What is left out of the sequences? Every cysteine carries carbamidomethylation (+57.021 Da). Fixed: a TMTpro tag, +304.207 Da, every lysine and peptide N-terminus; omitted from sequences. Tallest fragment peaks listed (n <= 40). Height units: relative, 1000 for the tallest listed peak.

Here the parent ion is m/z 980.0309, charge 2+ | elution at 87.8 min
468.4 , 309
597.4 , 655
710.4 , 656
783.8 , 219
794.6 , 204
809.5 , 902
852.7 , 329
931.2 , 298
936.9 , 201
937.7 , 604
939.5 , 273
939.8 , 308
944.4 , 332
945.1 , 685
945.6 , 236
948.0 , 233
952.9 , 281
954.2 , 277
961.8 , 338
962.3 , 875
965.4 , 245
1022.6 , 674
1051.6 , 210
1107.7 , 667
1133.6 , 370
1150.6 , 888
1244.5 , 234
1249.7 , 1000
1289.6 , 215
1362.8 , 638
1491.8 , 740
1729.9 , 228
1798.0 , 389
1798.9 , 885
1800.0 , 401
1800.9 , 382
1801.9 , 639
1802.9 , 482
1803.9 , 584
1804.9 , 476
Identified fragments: 965.4 -> y8, 1022.6 -> y9 +G, 1150.6 -> y10 +Q, 1249.7 -> y11 +V, 1362.8 -> y12 +I, 1491.8 -> y13 +E, 468.4 -> b1 +Y, 597.4 -> b2 +E, 710.4 -> b3 +I, 809.5 -> b4 +V, 937.7 -> b5 +Q, 1107.7 -> b7 +GL
Candidate: YEIVQGLSINEFSR (99%)
Chemical formula: C82[13C]7H140N20[15N]2O27 | Matched intensity: 43% | Backbone bonds with an ion: 7 of 13 | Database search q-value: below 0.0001 | From protein: Malate dehydrogenase (mdh, A0A291QDZ5) | Protein positions: 293-306 | Protein's organism: Streptomyces formicae | Residues whose order the peaks leave open: S8-R14

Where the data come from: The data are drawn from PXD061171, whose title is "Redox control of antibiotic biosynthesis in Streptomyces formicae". The origin of the sample is Streptomyces formicae. Recorded for this sample: material: whole-cell biomass; medium: SFM agar; time: 5 days growth. Enzyme: trypsin. For these measurements the instrument was Orbitrap Eclipse and fragmentation was done by CID. Fragments were measured at unit resolution, so match them within 0.5 m/z.